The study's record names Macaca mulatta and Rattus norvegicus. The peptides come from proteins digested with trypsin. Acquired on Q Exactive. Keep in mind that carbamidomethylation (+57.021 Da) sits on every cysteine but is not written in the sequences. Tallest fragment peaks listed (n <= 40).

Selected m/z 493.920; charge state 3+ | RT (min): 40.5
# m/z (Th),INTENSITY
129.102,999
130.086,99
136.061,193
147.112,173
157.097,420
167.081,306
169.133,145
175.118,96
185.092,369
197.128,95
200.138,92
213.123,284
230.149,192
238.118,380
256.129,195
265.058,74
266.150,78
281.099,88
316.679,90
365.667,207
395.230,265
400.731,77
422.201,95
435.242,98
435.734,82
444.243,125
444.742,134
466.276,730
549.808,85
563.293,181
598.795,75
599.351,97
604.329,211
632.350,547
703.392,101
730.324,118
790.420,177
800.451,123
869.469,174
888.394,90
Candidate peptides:
1. SPVTKS(+79.97)PVEEKAK [0.90]
2. SPVT(+79.97)KSPVEEKAK [0.05]
Same sequence; the site is what is uncertain.
Mods: phosphorylation on S6
Molecular formula: C61H107N16O24P
Monoisotopic mass: 1478.7382 Da
Measured neutral mass: 1478.738 Da
Residues whose order the peaks leave open: S1-P2, T4-S6, E9-A12
Peak labels, assuming the first: {"129.102": "y1-H2O", "157.097": "a2", "185.092": "b2", "167.081": "b2-H2O", "604.329": "y5", "869.469": "y8-H3PO4", "147.112": "y1", "800.451": "y7", "703.392": "y6", "130.086": "y1-NH3", "435.242": "y8-H3PO4²⁺", "599.351": "y11-H3PO4²⁺", "200.138": "y2-H2O", "549.808": "y10-H3PO4²⁺", "266.150": "b3-H2O", "400.731": "y7²⁺", "598.795": "y10²⁺"}